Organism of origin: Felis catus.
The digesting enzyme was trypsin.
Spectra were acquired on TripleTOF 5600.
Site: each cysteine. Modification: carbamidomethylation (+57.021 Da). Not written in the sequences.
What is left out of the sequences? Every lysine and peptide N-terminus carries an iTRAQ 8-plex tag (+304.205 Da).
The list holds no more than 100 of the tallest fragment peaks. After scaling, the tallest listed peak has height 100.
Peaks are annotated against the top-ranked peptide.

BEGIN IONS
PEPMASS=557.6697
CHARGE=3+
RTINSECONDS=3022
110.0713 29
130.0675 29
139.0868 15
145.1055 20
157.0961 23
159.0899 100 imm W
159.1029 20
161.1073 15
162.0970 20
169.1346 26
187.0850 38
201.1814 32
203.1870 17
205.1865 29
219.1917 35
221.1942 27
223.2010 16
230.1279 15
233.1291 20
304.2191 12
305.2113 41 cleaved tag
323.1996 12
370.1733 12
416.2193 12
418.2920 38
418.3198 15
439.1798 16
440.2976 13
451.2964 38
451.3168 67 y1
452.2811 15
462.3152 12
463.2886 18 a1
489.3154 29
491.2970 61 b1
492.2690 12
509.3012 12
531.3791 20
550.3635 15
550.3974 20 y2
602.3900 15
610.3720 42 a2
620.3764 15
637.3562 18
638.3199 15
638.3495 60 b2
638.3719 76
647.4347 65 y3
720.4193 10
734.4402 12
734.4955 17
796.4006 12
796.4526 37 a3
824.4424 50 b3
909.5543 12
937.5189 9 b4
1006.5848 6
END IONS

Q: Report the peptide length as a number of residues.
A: Its length is 8 residues.

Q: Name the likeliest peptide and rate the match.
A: WFWLSPVK
Probability: 0.99

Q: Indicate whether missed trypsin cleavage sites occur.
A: Zero.

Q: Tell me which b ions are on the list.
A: b1, b2, b3 and b4.

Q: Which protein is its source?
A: HEAT repeat-containing protein 1 (HEATR1, A0ABI7XI41), residues 160 to 167.